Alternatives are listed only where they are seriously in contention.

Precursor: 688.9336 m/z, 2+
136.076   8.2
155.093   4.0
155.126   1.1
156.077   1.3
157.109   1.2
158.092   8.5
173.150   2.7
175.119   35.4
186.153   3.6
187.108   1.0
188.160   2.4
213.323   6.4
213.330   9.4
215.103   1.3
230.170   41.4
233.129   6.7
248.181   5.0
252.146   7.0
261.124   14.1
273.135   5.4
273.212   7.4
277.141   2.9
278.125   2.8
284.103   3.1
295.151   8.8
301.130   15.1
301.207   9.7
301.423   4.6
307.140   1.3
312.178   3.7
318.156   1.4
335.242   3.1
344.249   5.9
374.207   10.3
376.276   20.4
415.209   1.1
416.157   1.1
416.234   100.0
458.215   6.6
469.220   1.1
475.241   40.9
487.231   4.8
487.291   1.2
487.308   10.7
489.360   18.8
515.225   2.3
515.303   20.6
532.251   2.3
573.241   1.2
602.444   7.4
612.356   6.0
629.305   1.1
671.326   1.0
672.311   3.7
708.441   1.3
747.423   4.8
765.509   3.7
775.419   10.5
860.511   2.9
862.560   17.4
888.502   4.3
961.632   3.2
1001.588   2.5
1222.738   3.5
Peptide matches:
1. [TMT6plex]-ADVPYILK[TMT6plex]: confident, 99%
Theoretical neutral mass: 1375.8481 Da; Bonds covered: 7 of 7; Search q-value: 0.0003; Precursor neutral mass: 1375.853 Da
Ion assignments:
136.076   8.2 (imm. Y)
155.093   4.0 (?)
155.126   1.1 (?)
156.077   1.3 (?)
157.109   1.2 (?)
158.092   8.5 (?)
173.150   2.7 (?)
175.119   35.4 (?)
186.153   3.6 (?)
187.108   1.0 (int DV-28)
188.160   2.4 (?)
213.323   6.4 (?)
213.330   9.4 (?)
215.103   1.3 (int DV)
230.170   41.4 (tag ion)
233.129   6.7 (int PY-28)
248.181   5.0 (?)
252.146   7.0 (?)
261.124   14.1 (int PY)
273.135   5.4 (?)
273.212   7.4 (a1)
277.141   2.9 (?)
278.125   2.8 (?)
284.103   3.1 (?)
295.151   8.8 (?)
301.130   15.1 (?)
301.207   9.7 (b1)
301.423   4.6 (?)
307.140   1.3 (?)
312.178   3.7 (?)
318.156   1.4 (?)
335.242   3.1 (?)
344.249   5.9 (?)
374.207   10.3 (int PYI)
376.276   20.4 (y1)
415.209   1.1 (?)
416.157   1.1 (?)
416.234   100.0 (b2)
458.215   6.6 (?)
469.220   1.1 (?)
475.241   40.9 (?)
487.231   4.8 (?)
487.291   1.2 (int PYIL)
487.308   10.7 (a3)
489.360   18.8 (y2)
515.225   2.3 (?)
515.303   20.6 (b3)
532.251   2.3 (?)
573.241   1.2 (?)
602.444   7.4 (y3)
612.356   6.0 (b4)
629.305   1.1 (?)
671.326   1.0 (?)
672.311   3.7 (?)
708.441   1.3 (?)
747.423   4.8 (a5)
765.509   3.7 (y4)
775.419   10.5 (b5)
860.511   2.9 (a6)
862.560   17.4 (y5)
888.502   4.3 (b6)
961.632   3.2 (y6)
1001.588   2.5 (b7)
1222.738   3.5 (?)

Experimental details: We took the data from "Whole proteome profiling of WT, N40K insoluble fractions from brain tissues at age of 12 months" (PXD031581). The sample was obtained from Mus musculus. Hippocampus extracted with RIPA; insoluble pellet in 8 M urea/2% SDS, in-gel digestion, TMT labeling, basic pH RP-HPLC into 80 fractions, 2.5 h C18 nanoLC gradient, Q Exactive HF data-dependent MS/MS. The sample was digested using trypsin. The mass spectrometer used was Q Exactive HF, with HCD as the fragmentation method.